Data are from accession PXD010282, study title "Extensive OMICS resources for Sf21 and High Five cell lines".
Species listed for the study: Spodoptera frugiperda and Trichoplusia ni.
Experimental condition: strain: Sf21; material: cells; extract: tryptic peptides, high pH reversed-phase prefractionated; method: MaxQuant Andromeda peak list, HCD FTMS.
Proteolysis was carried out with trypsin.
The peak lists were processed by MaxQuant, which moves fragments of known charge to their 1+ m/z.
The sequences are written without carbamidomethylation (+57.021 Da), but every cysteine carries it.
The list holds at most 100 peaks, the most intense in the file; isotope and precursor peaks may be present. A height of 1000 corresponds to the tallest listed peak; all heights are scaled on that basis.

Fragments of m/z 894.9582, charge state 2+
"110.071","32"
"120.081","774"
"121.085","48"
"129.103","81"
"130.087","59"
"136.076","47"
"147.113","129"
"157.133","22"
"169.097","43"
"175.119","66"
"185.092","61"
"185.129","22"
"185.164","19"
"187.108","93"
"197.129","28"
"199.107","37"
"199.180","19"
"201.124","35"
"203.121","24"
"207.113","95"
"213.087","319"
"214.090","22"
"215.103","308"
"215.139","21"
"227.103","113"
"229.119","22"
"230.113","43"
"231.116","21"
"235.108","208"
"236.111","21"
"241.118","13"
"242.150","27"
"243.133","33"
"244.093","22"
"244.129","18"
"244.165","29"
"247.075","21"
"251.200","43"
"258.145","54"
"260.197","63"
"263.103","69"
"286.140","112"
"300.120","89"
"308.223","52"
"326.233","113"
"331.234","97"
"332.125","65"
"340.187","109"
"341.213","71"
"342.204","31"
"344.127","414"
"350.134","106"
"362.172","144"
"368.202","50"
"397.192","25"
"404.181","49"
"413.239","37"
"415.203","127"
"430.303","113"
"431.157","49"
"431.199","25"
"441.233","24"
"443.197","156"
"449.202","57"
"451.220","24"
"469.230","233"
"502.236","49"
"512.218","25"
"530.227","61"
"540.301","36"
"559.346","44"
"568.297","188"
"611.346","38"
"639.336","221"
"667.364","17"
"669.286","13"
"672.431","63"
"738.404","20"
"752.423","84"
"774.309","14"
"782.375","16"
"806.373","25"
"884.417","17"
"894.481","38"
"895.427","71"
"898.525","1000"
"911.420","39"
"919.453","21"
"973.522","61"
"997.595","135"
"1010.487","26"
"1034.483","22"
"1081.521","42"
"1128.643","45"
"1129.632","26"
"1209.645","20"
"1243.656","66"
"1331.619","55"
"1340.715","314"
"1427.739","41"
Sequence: VDFSPDMVPELEVALK (secure, 99%)
PTMs: none
Calculated mass: 1787.9015 Da
Precursor error: +0.2 ppm
Share of listed intensity explained: 77%
Cleavages seen: 13 of 15
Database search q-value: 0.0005
Peak assignments:
120.081,Imm-F
121.085,Imm-F iso1
129.103,y1-H2O
130.087,y1-NH3
147.113,y1
157.133,AL-CO internal
185.092,SP internal
185.129,AL internal
187.108,a2
197.129,VP internal
199.107,PE-CO internal
201.124,EV-CO internal
203.121,MV-CO internal
207.113,FS-CO internal
213.087,PD internal
214.090,PD internal iso1
215.103,b2
215.139,EL-CO internal
227.103,PE internal
229.119,EV internal
231.116,MV internal
235.108,FS internal
236.111,FS internal iso1
243.133,EL internal
247.075,DM internal
260.197,y2
263.103,DF internal
300.120,SPD internal
331.234,y3
332.125,DFS-H2O internal
340.187,PEL internal
342.204,LEV internal
344.127,PDM internal
350.134,DFS internal
362.172,b3
413.239,LEVA internal
430.303,y4
431.157,SPDM internal
443.197,PDMV internal
449.202,b4
469.230,PELE internal
559.346,y5
568.297,PELEV internal
639.336,PELEVA internal
672.431,y6
774.309,b7-H2O
898.525,y8
997.595,y9
1128.643,y10
1243.656,y11
1340.715,y12
1427.739,y13